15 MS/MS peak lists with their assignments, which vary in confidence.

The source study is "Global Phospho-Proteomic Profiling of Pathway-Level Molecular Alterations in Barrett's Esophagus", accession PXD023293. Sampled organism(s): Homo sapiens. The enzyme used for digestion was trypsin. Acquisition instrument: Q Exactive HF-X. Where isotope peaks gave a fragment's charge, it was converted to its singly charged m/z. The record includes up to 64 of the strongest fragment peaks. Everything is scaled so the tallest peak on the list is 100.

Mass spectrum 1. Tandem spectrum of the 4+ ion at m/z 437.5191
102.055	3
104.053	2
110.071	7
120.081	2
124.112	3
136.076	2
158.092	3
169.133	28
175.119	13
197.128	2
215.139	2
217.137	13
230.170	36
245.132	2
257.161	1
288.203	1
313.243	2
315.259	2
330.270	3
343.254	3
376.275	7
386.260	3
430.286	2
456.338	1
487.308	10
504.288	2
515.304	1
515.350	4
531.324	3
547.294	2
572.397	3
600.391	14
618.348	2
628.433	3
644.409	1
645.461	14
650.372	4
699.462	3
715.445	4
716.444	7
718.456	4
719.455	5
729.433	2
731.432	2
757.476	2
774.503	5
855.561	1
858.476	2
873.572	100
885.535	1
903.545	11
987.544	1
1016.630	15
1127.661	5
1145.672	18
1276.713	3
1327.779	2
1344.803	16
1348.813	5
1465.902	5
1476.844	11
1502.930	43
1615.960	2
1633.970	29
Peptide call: LMK(tmt)ELEEIRK(tmt) - 99%
Peak annotations: 376.275 y1, 645.461 y3, 774.503 y4, 903.545 y5, 1016.630 y6, 1145.672 y7, 1502.930 y8, 1633.970 y9, 245.132 b2, 731.432 b4, 515.350 y2-17, 628.433 y3-17, 757.476 y4-17, 885.535 y5-18, 1127.661 y7-18, 1615.960 y9-18, 217.137 a2, 600.391 internal K(tmt)EL, 618.348 internal MK(tmt)E, 729.433 internal K(tmt)ELE, 102.055 Imm-E, 104.053 Imm-M, 230.170 tag ion

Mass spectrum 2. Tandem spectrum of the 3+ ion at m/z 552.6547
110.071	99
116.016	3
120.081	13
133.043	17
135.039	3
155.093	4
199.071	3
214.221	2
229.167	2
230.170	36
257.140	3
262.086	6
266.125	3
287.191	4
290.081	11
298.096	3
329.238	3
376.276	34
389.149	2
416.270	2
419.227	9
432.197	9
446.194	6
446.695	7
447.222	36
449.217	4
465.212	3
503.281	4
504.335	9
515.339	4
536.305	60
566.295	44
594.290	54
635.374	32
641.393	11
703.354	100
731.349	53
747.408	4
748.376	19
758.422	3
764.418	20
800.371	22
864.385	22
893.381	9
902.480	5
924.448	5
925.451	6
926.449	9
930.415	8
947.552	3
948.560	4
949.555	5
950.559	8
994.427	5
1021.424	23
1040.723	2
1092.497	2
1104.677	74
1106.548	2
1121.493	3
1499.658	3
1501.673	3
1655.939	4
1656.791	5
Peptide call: (tmt)-VSVQN(deam)GSIHQK(tmt) - 80%
Peak annotations: 376.276 y1, 504.335 y2, 641.393 y3, 329.238 b1, 416.270 b2, 515.339 b3, 758.422 b5, 902.480 b7, 1655.939 precursor, 110.071 Imm-H, 230.170 tag ion

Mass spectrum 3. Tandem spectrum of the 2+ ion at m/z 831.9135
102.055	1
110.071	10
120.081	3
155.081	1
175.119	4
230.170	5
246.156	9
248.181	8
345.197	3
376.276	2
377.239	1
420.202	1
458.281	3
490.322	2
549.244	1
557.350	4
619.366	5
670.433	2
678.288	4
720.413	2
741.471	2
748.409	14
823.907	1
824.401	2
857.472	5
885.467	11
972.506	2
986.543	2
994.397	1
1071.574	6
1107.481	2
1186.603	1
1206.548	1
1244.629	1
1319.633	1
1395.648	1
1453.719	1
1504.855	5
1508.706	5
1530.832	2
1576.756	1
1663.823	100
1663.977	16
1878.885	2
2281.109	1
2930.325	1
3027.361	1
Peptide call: (tmt)-DLVLAEDEEMNR - 90%
Peak annotations: 175.119 y1, 420.202 y3, 549.244 y4, 678.288 y5, 345.197 b1, 458.281 b2, 557.350 b3, 670.433 b4, 741.471 b5, 102.055 Imm-E, 230.170 tag ion

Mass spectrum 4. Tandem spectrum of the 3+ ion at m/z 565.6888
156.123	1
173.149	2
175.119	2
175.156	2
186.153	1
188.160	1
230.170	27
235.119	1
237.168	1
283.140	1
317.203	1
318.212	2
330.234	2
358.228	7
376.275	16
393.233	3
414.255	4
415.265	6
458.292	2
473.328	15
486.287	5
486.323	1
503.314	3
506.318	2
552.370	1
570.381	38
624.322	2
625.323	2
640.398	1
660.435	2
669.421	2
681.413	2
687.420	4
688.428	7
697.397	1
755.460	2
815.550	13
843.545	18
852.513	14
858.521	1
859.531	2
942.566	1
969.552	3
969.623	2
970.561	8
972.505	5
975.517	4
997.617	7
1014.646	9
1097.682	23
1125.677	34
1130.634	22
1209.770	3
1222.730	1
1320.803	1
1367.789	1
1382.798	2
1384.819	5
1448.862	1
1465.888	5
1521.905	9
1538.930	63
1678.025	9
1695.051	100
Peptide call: (tmt)-QQK(tmt)PGQPPK(tmt) - 99%
Peak annotations: 376.275 y1, 473.328 y2, 237.168 y2^2, 570.381 y3, 755.460 y5, 852.513 y6, 1209.770 y7, 669.421 y8^2, 358.228 b1, 486.287 b2, 843.545 b3, 997.617 b5, 1125.677 b6, 1222.730 b7, 552.370 y3-18, 681.413 y4-17, 1320.803 y8-17, 330.234 a1, 458.292 a2, 815.550 a3, 969.623 a5, 1097.682 a6, 1695.051 precursor, 283.140 internal PGQ, 640.398 internal QK(tmt)PG, 230.170 tag ion

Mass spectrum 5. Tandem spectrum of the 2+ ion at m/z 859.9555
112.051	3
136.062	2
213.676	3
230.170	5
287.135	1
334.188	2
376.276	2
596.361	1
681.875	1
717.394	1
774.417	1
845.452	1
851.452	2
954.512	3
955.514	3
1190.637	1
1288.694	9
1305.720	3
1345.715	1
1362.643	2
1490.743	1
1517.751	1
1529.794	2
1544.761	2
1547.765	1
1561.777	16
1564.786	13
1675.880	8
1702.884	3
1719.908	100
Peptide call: TANAGPPRPSSSGYK(tmt) - 85%
Peak annotations: 376.276 y1, 596.361 y3, 954.512 y7, 287.135 b3, 1190.637 y9-17, 1529.794 y13-17, 851.452 precursor-17^2, 230.170 tag ion, 955.514 y7+i

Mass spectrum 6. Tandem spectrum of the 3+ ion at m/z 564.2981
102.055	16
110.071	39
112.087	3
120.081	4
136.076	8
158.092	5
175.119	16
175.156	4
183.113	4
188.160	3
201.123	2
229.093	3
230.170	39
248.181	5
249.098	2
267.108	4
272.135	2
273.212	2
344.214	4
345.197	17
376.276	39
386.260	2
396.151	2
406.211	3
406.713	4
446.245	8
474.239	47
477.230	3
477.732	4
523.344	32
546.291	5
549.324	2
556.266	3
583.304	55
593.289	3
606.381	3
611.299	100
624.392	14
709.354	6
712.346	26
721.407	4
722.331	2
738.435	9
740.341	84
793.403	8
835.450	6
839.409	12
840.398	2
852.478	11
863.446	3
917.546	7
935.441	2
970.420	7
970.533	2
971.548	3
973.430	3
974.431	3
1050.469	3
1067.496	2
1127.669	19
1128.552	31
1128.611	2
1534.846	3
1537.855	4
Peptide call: (tmt)-DEHEVNNTFK(tmt) - 99%
Peak annotations: 376.276 y1, 523.344 y2, 624.392 y3, 738.435 y4, 852.478 y5, 345.197 b1, 474.239 b2, 611.299 b3, 740.341 b4, 839.409 b5, 477.230 b6^2, 1067.496 b7, 606.381 y3-18, 721.407 y4-17, 835.450 y5-17, 593.289 b3-18, 722.331 b4-18, 935.441 b6-18, 1050.469 b7-17, 446.245 a2, 583.304 a3, 712.346 a4, 229.093 internal NN, 249.098 internal EH-18, 267.108 internal EH, 396.151 internal EHE, 102.055 Imm-E, 110.071 Imm-H, 120.081 Imm-F, 230.170 tag ion

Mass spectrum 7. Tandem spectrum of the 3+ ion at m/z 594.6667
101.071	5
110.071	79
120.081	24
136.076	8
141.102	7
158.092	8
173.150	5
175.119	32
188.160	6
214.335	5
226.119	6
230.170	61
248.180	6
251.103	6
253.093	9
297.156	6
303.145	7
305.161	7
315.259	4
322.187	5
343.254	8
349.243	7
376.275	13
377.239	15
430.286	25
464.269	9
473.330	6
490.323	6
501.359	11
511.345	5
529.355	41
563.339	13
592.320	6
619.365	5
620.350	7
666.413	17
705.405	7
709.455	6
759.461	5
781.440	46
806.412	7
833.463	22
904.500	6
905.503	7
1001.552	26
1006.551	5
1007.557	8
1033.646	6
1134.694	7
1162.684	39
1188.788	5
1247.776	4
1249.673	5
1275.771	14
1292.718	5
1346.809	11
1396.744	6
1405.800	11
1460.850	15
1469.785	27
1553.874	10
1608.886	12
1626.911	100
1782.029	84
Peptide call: (tmt)-LSVHDPAGALQAAFR - 99%
Peak annotations: 175.119 y1, 322.187 y2, 592.320 y5, 705.405 y6, 833.463 y8, 904.500 y9, 1001.552 y10, 343.254 b1, 430.286 b2, 529.355 b3, 666.413 b4, 781.440 b5, 1006.551 b8, 158.092 y1-17, 305.161 y2-17, 511.345 b3-18, 315.259 a1, 501.359 a3, 226.119 internal PAG, 297.156 internal PAGA, 101.071 Imm-Q, 110.071 Imm-H, 120.081 Imm-F, 230.170 tag ion

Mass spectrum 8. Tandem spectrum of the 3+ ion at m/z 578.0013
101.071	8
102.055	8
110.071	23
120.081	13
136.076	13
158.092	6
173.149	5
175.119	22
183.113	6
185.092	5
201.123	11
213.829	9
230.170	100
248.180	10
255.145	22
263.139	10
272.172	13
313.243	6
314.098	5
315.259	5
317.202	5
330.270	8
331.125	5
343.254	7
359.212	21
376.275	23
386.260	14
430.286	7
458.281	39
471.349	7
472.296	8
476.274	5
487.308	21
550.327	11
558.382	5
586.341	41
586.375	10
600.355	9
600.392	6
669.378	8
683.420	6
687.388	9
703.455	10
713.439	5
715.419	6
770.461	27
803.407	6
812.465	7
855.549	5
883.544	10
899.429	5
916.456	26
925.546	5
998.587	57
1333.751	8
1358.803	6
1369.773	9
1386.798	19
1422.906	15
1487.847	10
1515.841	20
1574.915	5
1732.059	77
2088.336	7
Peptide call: (tmt)-EVQTNDLK(tmt)EVV - 99%
Peak annotations: 703.455 y4, 359.212 b1, 458.281 b2, 586.341 b3, 687.388 b4, 916.456 b6, 1386.798 b8, 1515.841 b9, 669.378 b4-18, 899.429 b6-17, 1369.773 b8-17, 430.286 a2, 1358.803 a8, 1487.847 a9, 331.125 internal TND, 586.375 internal DLK(tmt), 600.392 internal LK(tmt)E, 715.419 internal DLK(tmt)E, 101.071 Imm-Q, 102.055 Imm-E, 230.170 tag ion

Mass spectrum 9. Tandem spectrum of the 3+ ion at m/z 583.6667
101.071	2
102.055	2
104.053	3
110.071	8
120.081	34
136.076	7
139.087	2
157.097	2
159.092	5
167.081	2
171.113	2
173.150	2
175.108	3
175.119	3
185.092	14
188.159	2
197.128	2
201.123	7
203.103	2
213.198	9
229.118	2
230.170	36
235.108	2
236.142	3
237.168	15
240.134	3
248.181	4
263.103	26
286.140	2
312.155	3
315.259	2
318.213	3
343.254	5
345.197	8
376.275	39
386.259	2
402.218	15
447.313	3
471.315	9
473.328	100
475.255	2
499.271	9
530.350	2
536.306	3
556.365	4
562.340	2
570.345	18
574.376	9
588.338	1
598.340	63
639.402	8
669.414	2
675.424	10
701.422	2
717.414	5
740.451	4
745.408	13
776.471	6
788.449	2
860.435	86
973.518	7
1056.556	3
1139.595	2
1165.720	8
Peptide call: (tmt)-DGPVFDLTTTPK(tmt) - 99%
Peak annotations: 376.275 y1, 473.328 y2, 237.168 y2^2, 574.376 y3, 675.424 y4, 776.471 y5, 345.197 b1, 402.218 b2, 499.271 b3, 598.340 b4, 745.408 b5, 860.435 b6, 973.518 b7, 556.365 y3-18, 1056.556 b8-18, 570.345 a4, 717.414 a5, 175.108 internal TT-28, 185.092 internal TT-18, 197.128 internal PV, 201.123 internal DL-28, 203.103 internal TT, 229.118 internal DL, 235.108 internal FD-28, 263.103 internal FD, 475.255 internal VFDL, 120.081 Imm-F, 230.170 tag ion

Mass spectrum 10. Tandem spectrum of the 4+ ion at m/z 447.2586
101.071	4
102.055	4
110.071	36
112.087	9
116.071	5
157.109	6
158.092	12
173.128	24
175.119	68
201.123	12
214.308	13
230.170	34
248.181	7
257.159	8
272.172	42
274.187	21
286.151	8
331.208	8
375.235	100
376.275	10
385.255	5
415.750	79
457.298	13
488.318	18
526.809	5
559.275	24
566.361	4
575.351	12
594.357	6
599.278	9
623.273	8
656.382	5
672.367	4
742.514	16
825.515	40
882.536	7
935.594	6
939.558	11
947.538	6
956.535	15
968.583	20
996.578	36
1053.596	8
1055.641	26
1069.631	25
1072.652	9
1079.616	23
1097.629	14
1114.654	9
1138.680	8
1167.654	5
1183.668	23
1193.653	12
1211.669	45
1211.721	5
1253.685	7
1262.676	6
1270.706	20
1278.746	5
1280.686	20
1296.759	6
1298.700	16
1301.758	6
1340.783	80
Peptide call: RPVK(tmt)DGGGTNSITVR - 99%
Peak annotations: 175.119 y1, 274.187 y2, 375.235 y3, 488.318 y4, 575.351 y5, 825.515 b5, 882.536 b6, 939.558 b7, 996.578 b8, 1097.629 b9, 1211.669 b10, 1298.700 b11, 157.109 y1-18, 158.092 y1-17, 257.159 y2-17, 672.367 y6-17, 1079.616 b9-18, 1193.653 b10-18, 1280.686 b11-18, 968.583 a8, 1069.631 a9, 1183.668 a10, 1270.706 a11, 173.128 internal SI-28, 201.123 internal SI, 112.087 Imm-R-17, 230.170 tag ion

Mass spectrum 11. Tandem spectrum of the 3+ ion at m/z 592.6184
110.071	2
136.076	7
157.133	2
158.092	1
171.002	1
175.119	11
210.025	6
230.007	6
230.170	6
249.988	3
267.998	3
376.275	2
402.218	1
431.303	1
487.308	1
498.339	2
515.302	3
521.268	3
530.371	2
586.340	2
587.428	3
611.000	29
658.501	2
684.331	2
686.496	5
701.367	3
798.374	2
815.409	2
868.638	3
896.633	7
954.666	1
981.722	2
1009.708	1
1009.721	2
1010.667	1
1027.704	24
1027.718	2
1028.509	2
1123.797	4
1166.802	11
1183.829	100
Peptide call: (tmt)-DGLADNYNYGTTSR - 90%
Peak annotations: 175.119 y1, 521.268 y5, 684.331 y6, 798.374 y7, 402.218 b2, 515.302 b3, 586.340 b4, 701.367 b5, 815.409 b6, 158.092 y1-17, 487.308 a3, 136.076 Imm-Y, 230.170 tag ion

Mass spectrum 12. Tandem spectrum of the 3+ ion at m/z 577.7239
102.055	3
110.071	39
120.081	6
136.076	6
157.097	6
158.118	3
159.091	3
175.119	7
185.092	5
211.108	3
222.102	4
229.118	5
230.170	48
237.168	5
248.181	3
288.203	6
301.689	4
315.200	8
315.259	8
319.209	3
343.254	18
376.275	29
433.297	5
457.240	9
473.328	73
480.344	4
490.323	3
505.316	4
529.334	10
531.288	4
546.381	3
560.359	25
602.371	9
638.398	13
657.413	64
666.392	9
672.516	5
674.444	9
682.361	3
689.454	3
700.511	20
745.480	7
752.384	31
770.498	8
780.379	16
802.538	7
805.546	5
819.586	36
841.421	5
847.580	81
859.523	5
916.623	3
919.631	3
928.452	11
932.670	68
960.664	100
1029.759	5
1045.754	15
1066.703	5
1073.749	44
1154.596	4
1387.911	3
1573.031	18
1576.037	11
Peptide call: (tmt)-LK(tmt)FIIPSPK(tmt) isolated at M+1 - 99%
Peak annotations: 376.275 y1, 473.328 y2, 237.168 y2^2, 560.359 y3, 657.413 y4, 770.498 y5, 1387.911 y8, 343.254 b1, 700.511 b2, 847.580 b3, 960.664 b4, 1073.749 b5, 315.259 a1, 672.516 a2, 819.586 a3, 932.670 a4, 1045.754 a5, 157.097 internal PS-28, 185.092 internal PS, 120.081 Imm-F, 230.170 tag ion

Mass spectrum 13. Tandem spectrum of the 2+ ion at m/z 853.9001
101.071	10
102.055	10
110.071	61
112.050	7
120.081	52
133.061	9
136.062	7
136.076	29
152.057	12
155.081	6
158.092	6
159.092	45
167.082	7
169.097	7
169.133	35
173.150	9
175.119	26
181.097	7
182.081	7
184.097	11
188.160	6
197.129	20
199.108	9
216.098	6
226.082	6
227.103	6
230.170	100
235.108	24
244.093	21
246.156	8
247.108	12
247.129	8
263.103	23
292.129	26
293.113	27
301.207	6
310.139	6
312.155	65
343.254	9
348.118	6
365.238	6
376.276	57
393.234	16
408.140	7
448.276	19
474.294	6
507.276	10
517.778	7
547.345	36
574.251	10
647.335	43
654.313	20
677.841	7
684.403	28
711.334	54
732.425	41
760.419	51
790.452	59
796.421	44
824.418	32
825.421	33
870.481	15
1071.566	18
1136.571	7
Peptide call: (tmt)-YNM(ox)GLPVDFDQY - 99%
Peak annotations: 182.081 y1, 310.139 y2, 393.234 b1, 507.276 b2, 654.313 b3, 711.334 b4, 824.418 b5, 292.129 y2-18, 293.113 y2-17, 408.140 y3-17, 647.335 b4-64, 760.419 b5-64, 1071.566 b8-64, 365.238 a1, 796.421 a5, 101.071 Imm-Q, 120.081 Imm-F, 136.076 Imm-Y, 230.170 tag ion, 825.421 b5+i

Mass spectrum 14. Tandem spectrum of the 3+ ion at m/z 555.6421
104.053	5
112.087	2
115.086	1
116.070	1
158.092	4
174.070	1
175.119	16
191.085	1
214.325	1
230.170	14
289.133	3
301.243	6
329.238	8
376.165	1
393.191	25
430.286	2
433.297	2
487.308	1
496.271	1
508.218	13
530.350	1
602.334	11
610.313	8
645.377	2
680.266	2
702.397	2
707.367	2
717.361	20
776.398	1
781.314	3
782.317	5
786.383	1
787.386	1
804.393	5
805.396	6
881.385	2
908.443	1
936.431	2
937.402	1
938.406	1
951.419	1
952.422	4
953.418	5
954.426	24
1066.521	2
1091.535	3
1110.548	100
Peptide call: (tmt)-MTSVLVC(cam)PDGK(tmt) - 45%; else (tmt)-GRPYRGGSRWSR isolated at M+1 - 15%
Another sequence also explains some of the peaks.
Peak annotations for the leading candidate: 433.297 y2, 645.377 y4, 805.396 y5, 602.334 y9^2, 787.386 y5-18, 104.053 Imm-M, 230.170 tag ion

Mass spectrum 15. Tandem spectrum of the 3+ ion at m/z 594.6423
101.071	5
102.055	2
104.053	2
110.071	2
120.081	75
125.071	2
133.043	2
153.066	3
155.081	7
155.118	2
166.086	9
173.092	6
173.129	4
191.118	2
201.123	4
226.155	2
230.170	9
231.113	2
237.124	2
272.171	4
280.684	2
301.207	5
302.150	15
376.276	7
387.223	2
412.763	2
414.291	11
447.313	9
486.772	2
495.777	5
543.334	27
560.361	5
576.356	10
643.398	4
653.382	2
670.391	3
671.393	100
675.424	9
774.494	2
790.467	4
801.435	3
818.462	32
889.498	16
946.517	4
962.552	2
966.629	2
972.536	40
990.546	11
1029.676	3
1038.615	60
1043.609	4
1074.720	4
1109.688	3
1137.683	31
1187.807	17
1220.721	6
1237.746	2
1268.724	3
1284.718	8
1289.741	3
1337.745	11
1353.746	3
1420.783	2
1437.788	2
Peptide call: (tmt)-LVRPEVDVM(ox)C(cam)TAF - 99%
Peak annotations: 166.086 y1, 237.124 y2, 412.763 b5^2, 1038.615 b7, 1137.683 b8, 1284.718 b9, 1220.721 b9-64, 1109.688 a8, 102.055 Imm-E, 104.053 Imm-M, 120.081 Imm-F, 133.043 Imm-C(cam), 230.170 tag ion